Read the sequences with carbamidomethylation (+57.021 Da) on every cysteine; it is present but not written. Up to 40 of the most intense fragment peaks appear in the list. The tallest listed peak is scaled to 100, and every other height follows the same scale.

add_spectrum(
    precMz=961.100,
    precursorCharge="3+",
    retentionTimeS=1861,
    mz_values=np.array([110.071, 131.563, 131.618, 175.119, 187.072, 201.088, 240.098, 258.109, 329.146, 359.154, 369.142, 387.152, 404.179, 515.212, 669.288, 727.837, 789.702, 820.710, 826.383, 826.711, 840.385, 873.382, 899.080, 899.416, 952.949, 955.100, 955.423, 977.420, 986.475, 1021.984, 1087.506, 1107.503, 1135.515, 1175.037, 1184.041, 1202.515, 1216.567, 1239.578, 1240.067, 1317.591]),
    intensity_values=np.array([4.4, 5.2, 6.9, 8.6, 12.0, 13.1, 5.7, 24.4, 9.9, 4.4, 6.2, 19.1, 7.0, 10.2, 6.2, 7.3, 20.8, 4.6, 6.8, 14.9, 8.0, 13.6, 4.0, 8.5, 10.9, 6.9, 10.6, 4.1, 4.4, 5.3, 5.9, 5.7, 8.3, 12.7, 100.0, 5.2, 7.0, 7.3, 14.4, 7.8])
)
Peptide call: GEAEQPGGGGHGPAPQHTETLGFYESDR 99%
Modifications: none; Elemental formula: C122H177N37O45; Calculated monoisotopic mass: 2880.2699 Da; Backbone bonds with an ion: 15 of 27; Source protein: Transmembrane anterior posterior transformation protein 1 (Tapt1, Q4VBD2); Protein positions: 27-54; Species: Mus musculus; Stretches of unproven order: G1-E2, G8-H11, G12-A14, P15-Q16, G22-D27
Matched peaks: 175.119 [y1] | 873.382 [y7] | 986.475 [y8] | 1087.506 [y9] | 1216.567 [y10] | 1317.591 [y11] | 727.837 [y12++] | 840.385 [y14++] | 952.949 [y17++] | 1135.515 [y22++] | 1184.041 [y23++] | 899.080 [y26+++] | 187.072 [b2] | 258.109 [b3] | 387.152 [b4] | 515.212 [b5] | 669.288 [b7] | 977.420 [b11] | 1202.515 [b14] | 1175.037 [y23-H2O++] | 1239.578 [y24-NH3++] | 240.098 [b3-H2O] | 369.142 [b4-H2O] | 955.100 [parent-H2O+++] | 955.423 [parent-NH3+++] | 201.088 [internal EA] | 329.146 [internal AEQ] | 110.071 [Imm-H] | 899.416 [y26+++ isotope]

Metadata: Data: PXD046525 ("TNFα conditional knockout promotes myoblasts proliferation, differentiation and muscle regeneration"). The material is from Mus musculus. Sample conditions: material: primary myoblasts; genotype: floxed control (Tnf flox); time: 2 days differentiation; extract: cytoplasmic protein fraction. The proteins were cleaved with trypsin. The mass spectrometer used was Orbitrap Exploris 480, with HCD as the fragmentation method.